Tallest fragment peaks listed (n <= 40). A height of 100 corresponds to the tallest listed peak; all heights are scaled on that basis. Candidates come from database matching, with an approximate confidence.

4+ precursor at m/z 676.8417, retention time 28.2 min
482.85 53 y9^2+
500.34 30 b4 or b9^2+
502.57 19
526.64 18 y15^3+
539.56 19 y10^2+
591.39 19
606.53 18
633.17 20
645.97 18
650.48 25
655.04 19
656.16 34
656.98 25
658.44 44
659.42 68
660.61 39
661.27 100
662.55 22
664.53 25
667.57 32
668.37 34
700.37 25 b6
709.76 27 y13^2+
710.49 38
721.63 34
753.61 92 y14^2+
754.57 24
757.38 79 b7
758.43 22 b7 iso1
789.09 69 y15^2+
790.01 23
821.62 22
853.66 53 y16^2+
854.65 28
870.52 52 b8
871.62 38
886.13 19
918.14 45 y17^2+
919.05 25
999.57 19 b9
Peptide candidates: {"REVDSIGLEEASGM(ox)HLPERPAAAPR": "very strong"}
Modifications: oxidation on M14
Calculated mass: 2703.3399 Da
Intensity explained: 43%
Protein: Bromodomain-containing protein 1 (BRD1, O95696)
Location: 668-692
Neutral mass: 2703.338 Da

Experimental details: The sample was obtained from Homo sapiens. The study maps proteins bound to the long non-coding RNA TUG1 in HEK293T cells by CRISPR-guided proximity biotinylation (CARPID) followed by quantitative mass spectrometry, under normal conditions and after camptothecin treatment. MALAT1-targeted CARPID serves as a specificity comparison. Sample details: strain: HEK293T; material: cells; treatment: bait: MALAT1-targeting guide RNA; method: CARPID proximity labelling, LC-MS/MS. For digestion, trypsin was used. The fragment scans are low resolution (about ±0.5 m/z).